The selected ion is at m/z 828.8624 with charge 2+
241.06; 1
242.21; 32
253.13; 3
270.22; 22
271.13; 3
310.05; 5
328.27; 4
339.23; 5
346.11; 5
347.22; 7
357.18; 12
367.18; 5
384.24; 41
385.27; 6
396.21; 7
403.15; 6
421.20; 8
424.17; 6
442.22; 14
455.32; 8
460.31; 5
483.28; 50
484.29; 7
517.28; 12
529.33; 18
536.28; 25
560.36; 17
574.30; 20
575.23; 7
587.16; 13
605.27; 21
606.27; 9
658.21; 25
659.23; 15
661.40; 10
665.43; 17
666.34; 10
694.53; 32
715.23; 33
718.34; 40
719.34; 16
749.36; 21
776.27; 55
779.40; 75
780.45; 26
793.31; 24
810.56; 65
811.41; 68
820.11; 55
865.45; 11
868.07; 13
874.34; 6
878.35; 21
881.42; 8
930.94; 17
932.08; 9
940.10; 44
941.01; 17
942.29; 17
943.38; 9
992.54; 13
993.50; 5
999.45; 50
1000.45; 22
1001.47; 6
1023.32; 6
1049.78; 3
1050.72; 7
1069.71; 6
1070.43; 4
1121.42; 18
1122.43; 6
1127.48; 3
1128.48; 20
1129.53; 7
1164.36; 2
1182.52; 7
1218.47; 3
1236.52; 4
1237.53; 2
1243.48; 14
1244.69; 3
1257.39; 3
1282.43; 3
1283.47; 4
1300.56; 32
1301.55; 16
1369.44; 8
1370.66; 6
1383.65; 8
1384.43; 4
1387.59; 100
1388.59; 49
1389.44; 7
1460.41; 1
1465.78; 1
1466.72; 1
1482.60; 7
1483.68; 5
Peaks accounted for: 421.20 = y3, 536.28 = y4, 665.43 = y5, 779.40 = y6, 942.29 = y7, 999.45 = y8, 1128.48 = y9, 1243.48 = y10, 1300.56 = y11, 1387.59 = y12, 694.53 = y12^2+, 270.22 = b2, 357.18 = b3, 529.33 = b5, 658.21 = b6, 715.23 = b7, 878.35 = b8, 992.54 = b9, 1121.42 = b10, 1236.52 = b11, 1383.65 = b12, 403.15 = y3-H2O, 1283.47 = y11-NH3, 339.23 = b3-H2O, 396.21 = b4-H2O, 1218.47 = b11-H2O, 242.21 = a2, 820.11 = prec-H2O^2+, 666.34 = y5 isotope, 780.45 = y6 isotope, 943.38 = y7 isotope, 993.50 = b9 isotope, 1000.45 = y8 isotope, 1122.43 = b10 isotope, 1129.53 = y9 isotope, 1237.53 = b11 isotope, 1301.55 = y11 isotope, 1388.59 = y12 isotope
Candidate sequences:
1. [+57.0215]-VLSGDEGYNEDM[+15.9949]VR (0.75)

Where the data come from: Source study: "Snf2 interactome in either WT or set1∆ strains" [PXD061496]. The biological source of the sample is Saccharomyces cerevisiae. Sample details: material: Snf2-GFP affinity purification; extract: GFP nanobody pull-down, in-gel trypsin digest. Proteins were cut into peptides with trypsin. The instrument in this experiment was Orbitrap Fusion. Fragments were measured at unit resolution, so match them within 0.5 m/z.